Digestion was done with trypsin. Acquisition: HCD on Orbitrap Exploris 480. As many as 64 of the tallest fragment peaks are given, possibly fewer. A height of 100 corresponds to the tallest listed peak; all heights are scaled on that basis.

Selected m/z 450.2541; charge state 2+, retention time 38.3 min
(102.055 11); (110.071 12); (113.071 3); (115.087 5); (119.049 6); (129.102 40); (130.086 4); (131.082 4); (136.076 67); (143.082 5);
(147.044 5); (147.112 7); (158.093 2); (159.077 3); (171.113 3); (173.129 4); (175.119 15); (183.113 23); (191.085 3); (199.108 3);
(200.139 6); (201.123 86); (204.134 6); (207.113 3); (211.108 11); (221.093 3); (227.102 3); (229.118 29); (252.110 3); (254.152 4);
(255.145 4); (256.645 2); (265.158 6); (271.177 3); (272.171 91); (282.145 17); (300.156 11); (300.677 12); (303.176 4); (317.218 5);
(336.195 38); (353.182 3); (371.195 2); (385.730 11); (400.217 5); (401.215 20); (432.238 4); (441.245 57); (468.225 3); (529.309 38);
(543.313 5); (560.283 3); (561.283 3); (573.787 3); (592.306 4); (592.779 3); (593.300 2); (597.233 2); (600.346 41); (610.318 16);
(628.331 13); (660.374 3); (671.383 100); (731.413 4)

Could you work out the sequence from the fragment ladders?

Converting the precursor at m/z 450.2541 (2+) to neutral mass gives 898.494 Da.

y ions in order from the C-terminus, measured from water plus a proton (19.018):
y1 175.119: +156.101 = R
y2 272.171: +97.052 = P
y3 401.215: +129.044 = E
y4 529.309: +128.094 = K
y5 600.346: +71.037 = A
y6 671.383: +71.037 = A
From the last y ion to the whole peptide (MH+): 228.12 = a gap consistent with D + L/I, or E + V

b ladder as read from the N-terminus, with a proton (1.007) as the base:
b2 229.118: +228.111 = a gap consistent with D + L/I, or E + V, or M + P
b3 300.156: +71.038 = A
b4 371.195: +71.039 = A
b6 628.331: +257.136 = a gap consistent with A + W, or E + K, or R + T
MH+ - H2O - last b ion: 253.16 = a gap consistent with P + R

Putting the steps together: {228.111}AAKEPR. This is not a full sequence.

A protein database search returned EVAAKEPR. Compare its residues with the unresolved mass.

EV weighs 228.111, for the gap of 228.111.
Calculated mass 898.487 Da; observed 898.494 Da.

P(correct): 99%
Interpreted peaks:
102.055 a1
115.087 int(AA-CO)
143.082 int(AA)
158.093 y1-NH3
171.113 int(VA)
175.119 y1
199.108 int(EP-CO)
200.139 int(AK)
201.123 a2
211.108 b2-H2O
227.102 int(EP)
229.118 b2
255.145 y2-NH3
256.645 y4-NH3(2+)
265.158 y4(2+)
271.177 int(AAK)
272.171 y2
282.145 b3-H2O
300.156 b3
300.677 y5(2+)
336.195 y6(2+)
353.182 b4-H2O
371.195 b4
385.730 y7(2+)
400.217 int(AAKE)
401.215 y3
441.245 p-H2O(2+)
529.309 y4
600.346 y5
610.318 b6-H2O
628.331 b6
671.383 y6